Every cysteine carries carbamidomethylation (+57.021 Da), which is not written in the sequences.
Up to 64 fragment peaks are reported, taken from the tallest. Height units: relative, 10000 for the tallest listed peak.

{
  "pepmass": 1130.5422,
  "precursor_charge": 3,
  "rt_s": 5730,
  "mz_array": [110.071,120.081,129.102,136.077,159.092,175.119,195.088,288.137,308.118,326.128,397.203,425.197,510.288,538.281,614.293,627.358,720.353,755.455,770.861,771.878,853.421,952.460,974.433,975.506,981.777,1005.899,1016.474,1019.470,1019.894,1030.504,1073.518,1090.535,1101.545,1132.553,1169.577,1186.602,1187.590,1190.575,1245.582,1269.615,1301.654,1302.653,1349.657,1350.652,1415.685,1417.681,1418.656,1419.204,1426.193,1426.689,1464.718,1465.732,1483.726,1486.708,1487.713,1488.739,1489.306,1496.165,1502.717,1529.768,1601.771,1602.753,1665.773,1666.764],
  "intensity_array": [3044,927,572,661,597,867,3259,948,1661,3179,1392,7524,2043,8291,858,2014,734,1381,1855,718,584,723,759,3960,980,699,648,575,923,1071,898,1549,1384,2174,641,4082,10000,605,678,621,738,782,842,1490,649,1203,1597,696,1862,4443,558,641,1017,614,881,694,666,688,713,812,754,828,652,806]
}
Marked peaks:
- imm H, 110.071
- imm F, 120.081
- imm Y, 136.077
- y(1), 175.119
- b(2), 195.088
- GMV internal, 288.137
- b(3)-H2O, 308.118
- b(3), 326.128
- a(4), 397.203
- b(4), 425.197
- a(5), 510.288
- b(5), 538.281
- y(6), 720.353
- b(8), 853.421
- y(9), 975.506
- b(9), 1016.474
- y(10)-NH3, 1073.518
- y(10), 1090.535
- b(19)++, 1101.545
- y(11)-H2O, 1169.577
- y(11), 1187.590
- y(12), 1350.652
- y(25)-NH3++, 1417.681
- y(25)++, 1426.193
- b(26)-NH3++, 1426.689
- b(27)-NH3++, 1483.726
- y(13), 1487.713
- y(14), 1601.771
Call: HGMVIPSMYNNLGLFINHYPN(deam)GVVTVNCAR isolated at M+1 [45%]; or HGMVIPSMYNNLGLFIN(deam)HYPN(deam)GVVTVNCAR [15%]; or HGMVIPSMYNN(deam)LGLFINHYPN(deam)GVVTVNCAR [15%]; or HGMVIPSMYN(deam)NLGLFINHYPN(deam)GVVTVNCAR [10%]
Source protein: Periostin (Postn, Q62009)
Residues: 183-212
Taxon: Mus musculus
Precursor neutral mass: 3388.605 Da (M+1 peak)

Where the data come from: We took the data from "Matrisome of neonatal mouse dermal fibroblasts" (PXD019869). This one is from Mus musculus. The protease used was trypsin. The peptides were measured on LTQ Orbitrap Velos.